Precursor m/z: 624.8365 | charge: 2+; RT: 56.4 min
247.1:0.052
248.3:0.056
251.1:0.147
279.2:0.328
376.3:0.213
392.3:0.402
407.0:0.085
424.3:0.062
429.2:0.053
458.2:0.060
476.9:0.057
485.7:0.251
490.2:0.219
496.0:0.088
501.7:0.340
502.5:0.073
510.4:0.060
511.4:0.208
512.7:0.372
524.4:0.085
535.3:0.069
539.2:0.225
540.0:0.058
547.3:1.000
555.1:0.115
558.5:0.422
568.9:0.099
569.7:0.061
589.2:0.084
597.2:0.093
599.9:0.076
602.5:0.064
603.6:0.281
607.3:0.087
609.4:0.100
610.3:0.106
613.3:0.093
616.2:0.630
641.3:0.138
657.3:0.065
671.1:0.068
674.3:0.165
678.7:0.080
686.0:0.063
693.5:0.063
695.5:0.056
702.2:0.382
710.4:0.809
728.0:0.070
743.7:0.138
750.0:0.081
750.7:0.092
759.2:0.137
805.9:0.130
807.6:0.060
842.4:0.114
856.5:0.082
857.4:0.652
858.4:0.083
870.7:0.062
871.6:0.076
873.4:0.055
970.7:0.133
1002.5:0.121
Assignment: MFIFYGNK[TMT6plex] [near certain, 99%]
Formula: C58[13C]4H90N11[15N]O13S
Precursor error: +0.7 ppm
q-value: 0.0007
Residues whose order the peaks leave open: M1-F2
Explained peaks:
m/z 547.3: y3
m/z 710.4: y4
m/z 857.4: y5
m/z 616.2: parent-H2O(2+)
m/z 392.3: b3
m/z 702.2: b5
m/z 279.2: b2
m/z 485.7: y6(2+)
m/z 539.2: b4
m/z 490.2: y2
m/z 376.3: y1
m/z 251.1: a2
m/z 759.2: b6
m/z 970.7: y6
m/z 858.4: y5 M+1
m/z 856.5: b7-NH3
m/z 693.5: y4-NH3
m/z 873.4: b7
m/z 429.2: y5(2+)

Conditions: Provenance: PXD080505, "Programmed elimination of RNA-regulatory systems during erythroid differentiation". Species in the dataset: Homo sapiens and Mus musculus. The sample: material: sorted blood reticulocytes; method: TMT multiplexed, SPS-MS3 with FAIMS; fraction: BPRP fraction 06. The peptides result from digestion with trypsin. Fragmentation by CID. MS2 resolution: low (0.5 m/z tolerance).